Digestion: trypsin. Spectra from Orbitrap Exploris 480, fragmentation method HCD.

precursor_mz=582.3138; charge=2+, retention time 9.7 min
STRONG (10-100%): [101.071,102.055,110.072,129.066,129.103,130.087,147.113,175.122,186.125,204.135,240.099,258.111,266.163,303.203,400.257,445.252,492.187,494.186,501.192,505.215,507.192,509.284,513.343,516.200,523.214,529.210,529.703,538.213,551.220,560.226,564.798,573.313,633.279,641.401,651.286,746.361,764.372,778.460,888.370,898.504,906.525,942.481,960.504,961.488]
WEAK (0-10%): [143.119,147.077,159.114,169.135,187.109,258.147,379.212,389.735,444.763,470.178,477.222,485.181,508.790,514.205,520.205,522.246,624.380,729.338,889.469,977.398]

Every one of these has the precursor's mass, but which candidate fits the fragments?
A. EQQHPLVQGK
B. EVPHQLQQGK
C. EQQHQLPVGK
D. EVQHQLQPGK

C (EQQHQLPVGK). b and y ions matched: 8 for A, 3 for B, 13 for C and 3 for D.

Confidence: secure
Marked peaks: precursor-H2O^2 = 573.31, y2 = 204.14, y4 = 400.26, b6 = 764.37, y1-H2O = 129.10, b6-H2O = 746.36, b5-H2O = 633.28, b5 = 651.29, y7 = 778.46, imm(H) = 110.07, y1 = 147.11, y5 = 513.34, y6 = 641.40, y2-H2O = 186.13, b2-H2O = 240.10, y1-NH3 = 130.09, b2 = 258.11, b8 = 960.50, a1 = 102.06, y8-NH3^2 = 445.25, y3 = 303.20, y8 = 906.53, y9-NH3^2 = 509.28, b8-H2O = 942.48, b4-H2O = 505.22, imm(Q) = 101.07, y6-NH3 = 624.38, y2-NH3 = 187.11, y7^2 = 389.74, internal QQHQ = 522.25, internal HQL = 379.21